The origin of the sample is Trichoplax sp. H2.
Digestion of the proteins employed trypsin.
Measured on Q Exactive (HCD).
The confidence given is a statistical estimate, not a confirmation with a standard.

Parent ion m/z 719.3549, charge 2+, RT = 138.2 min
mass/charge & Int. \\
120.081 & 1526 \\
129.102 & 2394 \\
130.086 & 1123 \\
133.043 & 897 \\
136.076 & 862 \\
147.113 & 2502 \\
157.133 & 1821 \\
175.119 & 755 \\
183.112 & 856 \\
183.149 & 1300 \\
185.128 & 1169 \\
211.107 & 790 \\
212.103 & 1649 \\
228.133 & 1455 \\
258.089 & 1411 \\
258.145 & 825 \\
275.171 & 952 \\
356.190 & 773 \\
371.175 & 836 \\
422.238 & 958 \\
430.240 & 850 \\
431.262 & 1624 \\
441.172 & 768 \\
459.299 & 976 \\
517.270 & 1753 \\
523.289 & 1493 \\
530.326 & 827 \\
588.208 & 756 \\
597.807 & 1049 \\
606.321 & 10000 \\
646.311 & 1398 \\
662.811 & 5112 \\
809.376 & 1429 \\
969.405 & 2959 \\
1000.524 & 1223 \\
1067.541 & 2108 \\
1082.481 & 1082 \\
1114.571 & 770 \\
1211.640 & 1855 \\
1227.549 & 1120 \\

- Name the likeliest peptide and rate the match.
  LPC[+57.0215]SQDTITFQK [0.99]

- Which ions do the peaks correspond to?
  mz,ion
120.081,immonium F
129.102,y1-H2O
130.086,y1-NH3
133.043,immonium C(cam)
147.113,y1
183.149,a2
258.145,y2-NH3
275.171,y2
371.175,b3
422.238,y3
523.289,y4
588.208,int PC[+57.0215]SQD
662.811,y11++
1067.541,y9
1227.549,y10

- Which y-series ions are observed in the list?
  y1, y2, y3, y4, y9, y10 and y11.

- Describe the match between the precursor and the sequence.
  Calc. m/z 719.3558, error -1.2 ppm.

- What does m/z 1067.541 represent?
  The ion y9 gives the peak at m/z 1067.541; it corresponds to the last 9 residues (SQDTITFQK), charge 1+.

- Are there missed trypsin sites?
  There are none.